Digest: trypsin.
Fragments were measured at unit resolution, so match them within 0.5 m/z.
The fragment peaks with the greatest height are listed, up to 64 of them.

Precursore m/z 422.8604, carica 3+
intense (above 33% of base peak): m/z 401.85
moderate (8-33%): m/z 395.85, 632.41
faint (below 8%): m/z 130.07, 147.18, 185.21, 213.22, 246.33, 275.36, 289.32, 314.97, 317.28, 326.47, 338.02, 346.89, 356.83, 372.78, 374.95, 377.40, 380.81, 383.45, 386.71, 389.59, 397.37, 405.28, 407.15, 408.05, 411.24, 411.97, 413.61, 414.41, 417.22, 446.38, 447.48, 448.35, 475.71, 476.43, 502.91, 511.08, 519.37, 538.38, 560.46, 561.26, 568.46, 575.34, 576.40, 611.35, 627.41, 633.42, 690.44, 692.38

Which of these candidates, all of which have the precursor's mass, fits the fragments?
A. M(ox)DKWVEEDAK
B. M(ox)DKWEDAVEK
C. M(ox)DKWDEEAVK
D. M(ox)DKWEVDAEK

M(ox)DKWDEEAVK (C). Number of matched b and y ions: 5 for A, 9 for B, 14 for C and 7 for D.

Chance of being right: 0.98
Ion assignments:
m/z 317.28: y3
m/z 446.38: y4
m/z 346.89: b5^2+
m/z 411.24: b6^2+
m/z 575.34: y5
m/z 447.48: y4 M+1
m/z 576.40: y5 M+1